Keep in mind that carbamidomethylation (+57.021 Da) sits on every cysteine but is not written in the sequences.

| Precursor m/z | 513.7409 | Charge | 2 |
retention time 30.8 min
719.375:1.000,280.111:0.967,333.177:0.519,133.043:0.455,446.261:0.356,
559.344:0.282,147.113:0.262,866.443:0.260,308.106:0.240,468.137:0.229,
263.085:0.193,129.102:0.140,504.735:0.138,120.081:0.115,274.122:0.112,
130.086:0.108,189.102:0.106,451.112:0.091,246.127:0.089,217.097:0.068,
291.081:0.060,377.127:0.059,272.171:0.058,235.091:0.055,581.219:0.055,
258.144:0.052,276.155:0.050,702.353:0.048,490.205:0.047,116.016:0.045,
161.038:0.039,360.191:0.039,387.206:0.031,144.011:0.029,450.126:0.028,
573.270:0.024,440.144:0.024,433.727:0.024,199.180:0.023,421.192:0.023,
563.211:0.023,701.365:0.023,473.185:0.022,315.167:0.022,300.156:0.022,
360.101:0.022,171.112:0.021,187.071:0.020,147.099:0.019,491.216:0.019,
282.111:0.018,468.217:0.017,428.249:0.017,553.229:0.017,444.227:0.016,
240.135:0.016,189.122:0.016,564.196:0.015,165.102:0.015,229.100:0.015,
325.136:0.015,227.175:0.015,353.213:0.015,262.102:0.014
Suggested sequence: CFCIIGEK, probability 99%
Formula: C44H71N11O13S2; Calculated mass: 1025.4674 Da; Intensity explained: 84%; Protein match: Caspase activity and apoptosis inhibitor 1 (CAAP1, Q9H8G2); Precursor neutral mass: 1025.467 Da; Peptide ends: one end was not made by the enzyme
Matched peaks: y1 147.113; y2 276.155; y3 333.177; y4 446.261; y5 559.344; y6 719.375; y6(2+) 360.191; y7 866.443; y7(2+) 433.727; b2 308.106; b3 468.137; b4 581.219; y1-18 129.102; y1-17 130.086; y2-18 258.144; y3-18 315.167; y4-18 428.249; y6-18 701.365; y6-17 702.353; b3-18 450.126; b4-18 563.211; a1 133.043; a2 280.111; a3 440.144; a4 553.229; precursor-18(2+) 504.735; internal IG 171.112; internal GE 187.071; internal II-28 199.180; internal II 227.175; internal CI-28 246.127; internal CI 274.122; internal IGE 300.156; internal CII 387.206; internal FCI 421.192; internal CIIG 444.227; immonium F 120.081

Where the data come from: Origin (species): Homo sapiens. Conditions of this sample: material: cell lysate affinity pull-down. The protein sample was treated with trypsin for digestion. Instrument: Q Exactive Plus (fragmentation by HCD).